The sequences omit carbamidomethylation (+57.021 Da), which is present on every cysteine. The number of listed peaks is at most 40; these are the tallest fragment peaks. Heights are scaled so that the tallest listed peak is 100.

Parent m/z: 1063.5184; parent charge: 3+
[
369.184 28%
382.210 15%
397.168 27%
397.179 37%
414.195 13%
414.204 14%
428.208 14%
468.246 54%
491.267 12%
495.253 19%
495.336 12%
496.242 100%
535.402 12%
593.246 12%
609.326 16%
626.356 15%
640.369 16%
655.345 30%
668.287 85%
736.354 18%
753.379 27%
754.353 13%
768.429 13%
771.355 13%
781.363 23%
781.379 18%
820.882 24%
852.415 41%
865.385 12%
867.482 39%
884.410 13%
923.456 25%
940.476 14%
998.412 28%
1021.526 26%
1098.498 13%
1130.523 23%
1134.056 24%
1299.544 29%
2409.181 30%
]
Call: (pyro)-QGDLVDGIAAVIGNEIVLESDVDEQMNYAK (probable, 90%)
Molecular formula: C137H218N34O51S
Precursor mass error: +3.2 ppm
Matched intensity: 53%
Bond coverage: 12 of 29
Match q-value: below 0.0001
Observed mass: 3187.533 Da
Order taken from the database: Q1-L4, D6-G7, V11-I16, L18-E19, S20-V22, D23-E24, Q25-M26, N27-K30
Explained peaks: 495.253 (y_4), 754.353 (y_6), 998.412 (y_8), 1299.544 (y_11), 771.355 (y_13^2), 820.882 (y_14^2), 397.168 (b_4), 496.242 (b_5), 668.287 (b_7), 781.379 (b_8), 852.415 (b_9), 923.456 (b_10), 865.385 (y_7-18), 593.246 (b_6-18), 468.246 (a_5), 753.379 (a_8)

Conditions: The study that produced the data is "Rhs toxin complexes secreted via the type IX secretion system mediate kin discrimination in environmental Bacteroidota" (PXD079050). The biological source of the sample is Chryseobacterium nematophagum. Experimental condition: material: culture supernatant (secreted proteins); time: overnight culture; extract: TCA precipitation. The digesting enzyme was trypsin. Instrument of acquisition: timsTOF HT.